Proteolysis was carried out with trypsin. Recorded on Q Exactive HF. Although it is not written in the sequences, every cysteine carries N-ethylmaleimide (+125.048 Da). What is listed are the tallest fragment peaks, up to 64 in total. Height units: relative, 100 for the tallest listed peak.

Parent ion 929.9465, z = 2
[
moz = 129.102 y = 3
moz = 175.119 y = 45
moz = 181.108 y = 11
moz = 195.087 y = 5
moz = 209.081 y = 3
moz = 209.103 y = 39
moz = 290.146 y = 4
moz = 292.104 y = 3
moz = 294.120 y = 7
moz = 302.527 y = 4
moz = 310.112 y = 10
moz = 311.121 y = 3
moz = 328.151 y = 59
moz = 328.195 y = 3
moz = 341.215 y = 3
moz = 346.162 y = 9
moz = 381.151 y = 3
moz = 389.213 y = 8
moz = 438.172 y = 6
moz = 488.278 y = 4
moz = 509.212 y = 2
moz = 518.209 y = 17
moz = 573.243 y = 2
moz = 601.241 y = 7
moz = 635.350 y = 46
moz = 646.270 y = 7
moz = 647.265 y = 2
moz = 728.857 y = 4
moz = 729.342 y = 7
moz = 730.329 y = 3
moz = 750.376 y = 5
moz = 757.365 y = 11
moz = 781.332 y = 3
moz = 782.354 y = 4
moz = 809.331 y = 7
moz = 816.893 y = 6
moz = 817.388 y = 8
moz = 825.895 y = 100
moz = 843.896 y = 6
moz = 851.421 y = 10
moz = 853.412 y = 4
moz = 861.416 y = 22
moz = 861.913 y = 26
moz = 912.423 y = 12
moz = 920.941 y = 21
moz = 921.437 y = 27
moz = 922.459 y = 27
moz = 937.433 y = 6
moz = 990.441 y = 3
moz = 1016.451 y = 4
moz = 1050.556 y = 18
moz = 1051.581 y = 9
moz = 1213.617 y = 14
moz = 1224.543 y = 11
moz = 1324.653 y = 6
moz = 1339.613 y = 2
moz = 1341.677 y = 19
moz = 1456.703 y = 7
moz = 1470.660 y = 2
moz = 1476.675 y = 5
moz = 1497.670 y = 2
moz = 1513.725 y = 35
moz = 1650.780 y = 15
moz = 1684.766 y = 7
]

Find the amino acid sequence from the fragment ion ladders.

Precursor m/z 929.9465, charge 2+, neutral mass 1857.878 Da.

The y series goes from the C-terminus, and its starting value is water plus a proton (19.018):
y1 175.119: +156.101 = R
y2 290.146: +115.027 = D
y3 389.213: +99.067 = V
y4 488.278: +99.065 = V
y5 635.350: +147.072 = F
y6 750.376: +115.026 = D
y7 851.421: +101.045 = T
y8 922.459: +71.038 = A
y9 1050.556: +128.097 = K
y10 1213.617: +163.061 = Y
y11 1341.677: +128.060 = Q
y12 1456.703: +115.026 = D
y13 1513.725: +57.022 = G
y14 1650.780: +137.055 = H
How far from the last y ion to MH+? 208.11 = a gap that could be A + H

b ladder (N-terminus first), start = proton (1.007):
b2 209.103: +208.096 = a gap that could be A + H
b3 346.162: +137.059 = H
b5 518.209: +172.047 = a gap that could be D + G
b6 646.270: +128.061 = Q
b7 809.331: +163.061 = Y
b8 937.433: +128.102 = K
b? 1224.543: +287.110 = a gap that could be T + W
b? 1470.660: +246.117 = a gap that could be F + V, or M(+15.99) + V
b? 1684.766: +214.106 = a gap that could be D + V
Last b ion to MH+ minus water: 156.11 = R

What the steps support is <gap 208.096>HGDQYKATDFVVDR; they leave the rest open.

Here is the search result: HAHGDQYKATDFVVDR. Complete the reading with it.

- HA: calculated 208.096, observed 208.096
Its calculated mass is 1857.876 Da, and the precursor gives 1857.878.

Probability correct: 99%
Fragment annotation:
mz,ion
175.12,y1
290.15,y2
389.21,y3
488.28,y4
635.35,y5
750.38,y6
851.42,y7
922.46,y8
1050.56,y9
1213.62,y10
1341.68,y11
1456.70,y12
728.86,y12^2
1513.73,y13
757.37,y13^2
1650.78,y14
825.90,y14^2
861.42,y15^2
209.10,b2
346.16,b3
518.21,b5
646.27,b6
809.33,b7
937.43,b8
1224.54,b11
1470.66,b13
1684.77,b15
1324.65,y11-NH3
816.89,y14-H2O^2
817.39,y14-NH3^2
328.15,b3-H2O
990.44,b9-H2O
181.11,a2
781.33,a7
920.94,p-H2O^2
921.44,p-NH3^2
195.09,HG internal
310.11,HGD internal
381.15,AHGD internal
438.17,HGDQ internal
861.91,y15^2 13C